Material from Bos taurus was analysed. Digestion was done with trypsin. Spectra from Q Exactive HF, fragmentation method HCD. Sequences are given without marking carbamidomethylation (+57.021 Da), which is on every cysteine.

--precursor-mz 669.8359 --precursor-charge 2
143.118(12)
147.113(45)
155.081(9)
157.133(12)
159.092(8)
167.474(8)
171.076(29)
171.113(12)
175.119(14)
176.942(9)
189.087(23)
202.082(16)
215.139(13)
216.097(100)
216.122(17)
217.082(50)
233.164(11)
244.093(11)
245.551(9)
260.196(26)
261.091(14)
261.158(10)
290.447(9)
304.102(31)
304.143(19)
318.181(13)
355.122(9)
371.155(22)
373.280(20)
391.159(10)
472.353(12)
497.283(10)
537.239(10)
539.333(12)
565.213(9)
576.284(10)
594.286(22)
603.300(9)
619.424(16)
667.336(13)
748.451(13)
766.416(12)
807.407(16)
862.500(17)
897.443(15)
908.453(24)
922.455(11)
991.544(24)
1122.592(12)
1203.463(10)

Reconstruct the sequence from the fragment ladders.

The precursor ion (m/z 669.8359, charge 2+) has a neutral mass of 1337.657 Da.

From a start of water plus a proton (19.018), the y ions read from the C-terminal end:
y1 147.113: +128.095 = K
y2 260.196: +113.083 = L/I
y3 373.280: +113.084 = L/I
y4 472.353: +99.073 = V
y5 619.424: +147.071 = F
y6 748.451: +129.027 = E
y7 862.500: +114.049 = N
y8 991.544: +129.044 = E
y9 1122.592: +131.048 = M
Intact peptide (MH+) less the final y ion: 216.07 = perhaps D + T, or E + S (order unknown)

So far the sequence reads {216.07}MENEFVLLK, with masses in place of the unread parts. Mass does not tell L from I, so L stands for either.

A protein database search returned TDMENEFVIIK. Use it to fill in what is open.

TD accounts for the 216.07 gap (calc. 216.075).
Its calculated mass is 1337.654 Da, and the precursor gives 1337.657.

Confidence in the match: 0.99
What each peak is:
m/z 147.113: y1
m/z 189.087: a2
m/z 217.082: b2
m/z 260.196: y2
m/z 373.280: y3
m/z 391.159: int. NEF
m/z 472.353: y4
m/z 619.424: y5
m/z 748.451: y6
m/z 862.500: y7
m/z 991.544: y8
m/z 1122.592: y9